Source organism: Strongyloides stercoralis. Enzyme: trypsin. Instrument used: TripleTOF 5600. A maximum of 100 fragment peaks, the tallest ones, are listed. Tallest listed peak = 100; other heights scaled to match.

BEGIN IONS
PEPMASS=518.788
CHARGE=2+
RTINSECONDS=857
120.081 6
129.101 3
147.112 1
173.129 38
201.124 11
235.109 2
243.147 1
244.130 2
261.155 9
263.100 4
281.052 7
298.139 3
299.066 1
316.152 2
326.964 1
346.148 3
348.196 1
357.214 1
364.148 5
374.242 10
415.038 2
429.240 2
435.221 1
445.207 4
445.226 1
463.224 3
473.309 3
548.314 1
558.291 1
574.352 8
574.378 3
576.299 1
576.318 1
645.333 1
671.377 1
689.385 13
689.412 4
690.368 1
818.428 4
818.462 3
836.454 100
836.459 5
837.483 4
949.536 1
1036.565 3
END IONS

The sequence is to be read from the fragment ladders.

The precursor has m/z 518.788 and charge 2+, which gives a neutral mass of 1035.561 Da.

Stepping through the y ions from the C-terminus, beginning from water plus a proton (19.018):
y1 147.112: +128.094 = K
y2 261.155: +114.043 = N
y3 374.242: +113.087 = L/I
y4 473.309: +99.067 = V
y5 574.352: +101.043 = T
y6 689.385: +115.033 = D
y7 836.454: +147.069 = F
y8 949.536: +113.082 = L/I
Whole peptide (MH+) minus the last y ion: 87.03 = S

In the b series, reading runs from the N-terminus and begins at a proton (1.007):
b2 201.124: +200.117 = possibly L/I + S, or T + V (order not shown)
b3 348.196: +147.072 = F
b4 463.224: +115.028 = D

Spectrum assigned to SIFDTVLNK (calc. 1035.560 Da). Note that the steps do not separate L from I.

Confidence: near certain, 99%
Fragment ions: 120.081: F immonium, 129.101: y1-H2O, 147.112: y1, 173.129: a2, 201.124: b2, 243.147: y2-H2O, 244.130: y2-NH3, 261.155: y2, 298.139: internal DTV-H2O, 316.152: internal DTV, 348.196: b3, 357.214: y3-NH3, 364.148: internal FDT, 374.242: y3, 445.207: b4-H2O, 463.224: b4, 473.309: y4, 574.352: y5, 645.333: b6-H2O, 671.377: y6-H2O, 689.385: y6, 836.454: y7, 949.536: y8, 1036.565: precursor